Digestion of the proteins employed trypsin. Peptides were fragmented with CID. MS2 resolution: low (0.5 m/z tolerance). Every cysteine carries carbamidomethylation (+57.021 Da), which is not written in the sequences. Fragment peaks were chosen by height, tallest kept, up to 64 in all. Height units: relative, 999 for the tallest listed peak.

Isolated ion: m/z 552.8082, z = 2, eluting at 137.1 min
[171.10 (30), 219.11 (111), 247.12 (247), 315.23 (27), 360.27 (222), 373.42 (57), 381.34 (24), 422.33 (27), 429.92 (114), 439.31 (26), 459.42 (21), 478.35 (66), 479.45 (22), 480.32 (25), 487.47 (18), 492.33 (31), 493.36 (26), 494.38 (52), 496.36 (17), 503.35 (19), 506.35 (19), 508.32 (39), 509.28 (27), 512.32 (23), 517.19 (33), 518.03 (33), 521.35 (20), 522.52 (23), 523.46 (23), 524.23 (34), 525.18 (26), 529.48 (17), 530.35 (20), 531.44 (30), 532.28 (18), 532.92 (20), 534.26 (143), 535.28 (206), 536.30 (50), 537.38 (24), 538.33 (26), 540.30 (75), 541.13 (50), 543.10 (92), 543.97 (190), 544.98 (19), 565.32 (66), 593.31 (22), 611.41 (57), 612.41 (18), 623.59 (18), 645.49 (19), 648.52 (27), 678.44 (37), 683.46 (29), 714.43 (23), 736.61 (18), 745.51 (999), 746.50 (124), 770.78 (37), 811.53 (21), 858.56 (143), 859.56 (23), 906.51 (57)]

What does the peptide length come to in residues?
9 amino acid residues.

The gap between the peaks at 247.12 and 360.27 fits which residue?
Gap: 113.15 | Match: leucine or isoleucine (L/I) | Residue mass: 113.08

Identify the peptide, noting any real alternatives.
{"DMLPLLQFK": "99%"}

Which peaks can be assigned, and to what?
422.33 y3
535.28 y4
648.52 y5
745.51 y6
858.56 y7
429.92 y7 2+
247.12 b2
360.27 b3
683.46 b6
811.53 b7
439.31 b4-H2O
219.11 a2
543.97 prec-H2O 2+
536.30 y4 M+1
746.50 y6 M+1
859.56 y7 M+1

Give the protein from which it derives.
Steryl-sulfatase (CGI_10009924, K1QC61), residues 386 to 394; number of other genes with the same peptide: 3.

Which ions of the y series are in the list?
y3, y4, y5, y6 and y7.

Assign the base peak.
The ion observed at m/z 745.51 is y6. It represents the last 6 residues (PLLQFK), charge 1+.

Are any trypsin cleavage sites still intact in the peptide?
Missed cleavages: none.